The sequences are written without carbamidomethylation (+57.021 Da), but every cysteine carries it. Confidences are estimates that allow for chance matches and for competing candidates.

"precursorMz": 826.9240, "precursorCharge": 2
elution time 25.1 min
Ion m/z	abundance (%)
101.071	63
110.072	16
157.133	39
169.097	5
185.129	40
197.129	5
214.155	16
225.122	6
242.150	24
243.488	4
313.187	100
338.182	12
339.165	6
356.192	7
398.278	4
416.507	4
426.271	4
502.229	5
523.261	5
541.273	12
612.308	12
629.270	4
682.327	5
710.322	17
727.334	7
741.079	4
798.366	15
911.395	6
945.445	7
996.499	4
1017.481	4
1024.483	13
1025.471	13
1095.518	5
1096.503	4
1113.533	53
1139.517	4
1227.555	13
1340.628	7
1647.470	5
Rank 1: AIQINPAFADAHSNLA [99%]
Calculated monoisotopic mass: 1651.8318 Da | Precursor mass error: +1.0 ppm | Intensity explained: 77% | Backbone bonds with an ion: 9 of 15 | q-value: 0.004 | Observed mass: 1651.833 Da | Termini: one end was not made by the enzyme
Peak identities: 101.071 [imm Q] | 110.072 [imm H] | 157.133 [a_2] | 169.097 [internal PA] | 185.129 [b_2] | 214.155 [internal IQ-CO] | 242.150 [internal IQ] | 313.187 [b_3] | 356.192 [internal QIN] | 398.278 [a_4] | 426.271 [b_4] | 502.229 [internal PAFAD] | 523.261 [y_5-H2O] | 541.273 [y_5] | 612.308 [y_6] | 727.334 [y_7] | 798.366 [y_8] | 945.445 [y_9] | 1095.518 [y_11-H2O] | 1096.503 [y_11-NH3] | 1113.533 [y_11]

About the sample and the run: The sample was digested using trypsin. Mass spectrometer: Q Exactive.